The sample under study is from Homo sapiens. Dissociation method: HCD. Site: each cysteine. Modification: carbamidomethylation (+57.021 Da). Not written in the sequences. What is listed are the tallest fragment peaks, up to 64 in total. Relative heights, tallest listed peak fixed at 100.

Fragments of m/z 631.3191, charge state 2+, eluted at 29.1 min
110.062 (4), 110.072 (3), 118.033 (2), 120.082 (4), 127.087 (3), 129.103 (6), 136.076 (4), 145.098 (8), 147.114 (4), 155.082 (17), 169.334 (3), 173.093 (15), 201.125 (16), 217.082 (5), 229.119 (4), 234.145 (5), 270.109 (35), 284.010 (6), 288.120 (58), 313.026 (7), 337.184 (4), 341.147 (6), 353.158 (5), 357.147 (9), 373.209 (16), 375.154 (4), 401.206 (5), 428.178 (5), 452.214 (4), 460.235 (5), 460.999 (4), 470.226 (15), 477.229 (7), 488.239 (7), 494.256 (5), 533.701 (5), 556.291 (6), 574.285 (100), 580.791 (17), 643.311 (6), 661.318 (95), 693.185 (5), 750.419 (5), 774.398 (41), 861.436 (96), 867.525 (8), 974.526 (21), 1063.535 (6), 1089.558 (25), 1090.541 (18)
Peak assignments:
  147.114 y1 +K
  234.145 y2 +S
  477.229 y5 +GGE
  574.285 y6 +P
  661.318 y7 +S
  774.398 y8 +L
  861.436 y9 +S
  974.526 y10 +L
  1089.558 y11 +D
  173.093 b2 +AT
  288.120 b3 +D
  401.206 b4 +L
  488.239 b5 +S
  129.103 y1-H2O
  643.311 y7-H2O
  155.082 b2-H2O
  270.109 b3-H2O
  470.226 b5-H2O
  145.098 a2
  373.209 a4
  201.125 int. LS
  217.082 int. TD
  229.119 int. DL
  341.147 int. PGGE
  428.178 int. PGGES
Match: ATDLSLSPGGESK (almost certain)
PTMs: none; Chemical formula: C52H88N14O22; Error: +3.1 ppm; Cleavages seen: 9 of 12; Protein's organism: Homo sapiens; Order not shown by the fragments: A1-T2, G9-E11